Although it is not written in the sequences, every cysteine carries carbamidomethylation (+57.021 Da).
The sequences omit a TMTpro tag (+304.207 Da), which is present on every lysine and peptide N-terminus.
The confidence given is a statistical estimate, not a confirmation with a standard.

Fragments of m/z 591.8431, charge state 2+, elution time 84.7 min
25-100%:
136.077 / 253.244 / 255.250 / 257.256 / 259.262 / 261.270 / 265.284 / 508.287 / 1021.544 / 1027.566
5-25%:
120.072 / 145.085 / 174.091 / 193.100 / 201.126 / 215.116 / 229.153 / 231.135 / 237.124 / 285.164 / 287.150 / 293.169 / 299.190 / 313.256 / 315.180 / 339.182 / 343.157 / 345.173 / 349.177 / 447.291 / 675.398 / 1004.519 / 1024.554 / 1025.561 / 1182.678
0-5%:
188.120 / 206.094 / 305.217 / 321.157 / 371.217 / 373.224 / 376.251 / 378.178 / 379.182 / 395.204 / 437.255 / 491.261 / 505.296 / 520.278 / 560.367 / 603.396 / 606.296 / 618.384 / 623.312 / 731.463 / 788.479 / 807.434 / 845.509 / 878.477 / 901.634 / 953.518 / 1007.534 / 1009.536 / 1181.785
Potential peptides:
1. AAIDIGYR, 0.99
PTMs: only the fixed ones
Calculated monoisotopic mass: 1181.6729 Da
Error: -1.1 ppm
Intensity explained: 18%
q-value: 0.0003
From protein: aldose reductase (Akr1b1, G3HH30)
Residues: 34-41
Observed mass: 1181.672 Da
Order taken from the database: Y7-R8
Fragment ions:
136.077,Y immonium
321.157,y2-NH3
376.251,b1
378.178,y3-NH3
395.204,y3
447.291,b2
491.261,y4-NH3
508.287,y4
560.367,b3
606.296,y5-NH3
623.312,y5
675.398,b4
788.479,b5
807.434,y7
845.509,b6
1182.678,parent

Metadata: Sample source (organism): Cricetulus griseus. Experimental condition: run type: fraction series; strain: CHO-K1 GS; material: cells; extract: tryptic peptides, high pH reversed-phase fraction; fraction: fraction 3. Digested with trypsin. Instrument: timsTOF Pro.